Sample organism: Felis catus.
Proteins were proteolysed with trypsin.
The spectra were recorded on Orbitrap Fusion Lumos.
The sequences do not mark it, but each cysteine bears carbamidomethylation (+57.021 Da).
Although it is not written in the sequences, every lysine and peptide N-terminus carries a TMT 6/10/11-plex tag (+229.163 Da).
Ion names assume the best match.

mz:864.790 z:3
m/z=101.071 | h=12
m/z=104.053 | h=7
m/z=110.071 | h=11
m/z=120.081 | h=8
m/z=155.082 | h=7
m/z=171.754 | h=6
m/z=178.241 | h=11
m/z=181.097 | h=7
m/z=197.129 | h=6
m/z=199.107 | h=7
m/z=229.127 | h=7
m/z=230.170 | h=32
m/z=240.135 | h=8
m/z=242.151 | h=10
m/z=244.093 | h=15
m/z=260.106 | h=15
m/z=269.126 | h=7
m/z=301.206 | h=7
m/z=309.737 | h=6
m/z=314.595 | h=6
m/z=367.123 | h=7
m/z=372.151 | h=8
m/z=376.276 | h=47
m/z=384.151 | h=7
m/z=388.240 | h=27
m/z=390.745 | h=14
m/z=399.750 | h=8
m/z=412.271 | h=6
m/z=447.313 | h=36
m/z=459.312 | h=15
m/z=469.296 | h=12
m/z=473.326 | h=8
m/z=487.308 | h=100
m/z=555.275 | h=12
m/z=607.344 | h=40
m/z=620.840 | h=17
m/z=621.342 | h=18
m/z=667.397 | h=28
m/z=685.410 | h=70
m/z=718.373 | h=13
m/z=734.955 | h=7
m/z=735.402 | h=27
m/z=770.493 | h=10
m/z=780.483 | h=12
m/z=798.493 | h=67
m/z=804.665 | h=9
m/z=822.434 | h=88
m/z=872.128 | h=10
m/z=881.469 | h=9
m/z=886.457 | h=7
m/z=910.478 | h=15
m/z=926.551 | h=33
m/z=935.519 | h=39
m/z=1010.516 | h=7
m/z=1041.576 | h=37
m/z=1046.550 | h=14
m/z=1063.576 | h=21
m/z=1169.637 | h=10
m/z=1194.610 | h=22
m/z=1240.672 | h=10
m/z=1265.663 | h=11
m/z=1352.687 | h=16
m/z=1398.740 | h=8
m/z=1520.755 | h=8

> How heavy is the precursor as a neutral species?
2591.348 Da, from (m/z − 1.00728) × 3.

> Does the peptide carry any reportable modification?
No modification to report.

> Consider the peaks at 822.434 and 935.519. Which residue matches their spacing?
The interval measures 113.085 and matches leucine or isoleucine (L/I), residue mass 113.084.

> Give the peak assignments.
mz,ion
101.071,immonium Q
104.053,immonium M
181.097,int. PT-18
197.129,int. VP
199.107,int. PT
230.170,intact tag
242.151,int. IQ
244.093,int. QD
260.106,int. MQ
301.206,b1
372.151,int. QDQ
376.276,y1
388.240,b2
447.313,y2
459.312,a3
469.296,b3-18
487.308,b3
555.275,int. PTIQD
607.344,y3
667.397,b5-18
685.410,b5
718.373,y4-17
735.402,y4
770.493,a6
780.483,b6-18
798.493,b6
822.434,y5
926.551,b7
935.519,y6
1041.576,b8
1046.550,y7-17
1063.576,y7
1169.637,b9
1194.610,y8
1240.672,b10
1265.663,y9
1352.687,y10
1398.740,b12

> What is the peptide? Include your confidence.
ASVPTIQDQASAMQLSQCAK, probability 99%

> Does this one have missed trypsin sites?
No missed sites.

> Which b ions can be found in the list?
b1, b2, b3, b5, b6, b7, b8, b9, b10 and b12.

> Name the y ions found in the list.
y1, y2, y3, y4, y5, y6, y7, y8, y9 and y10.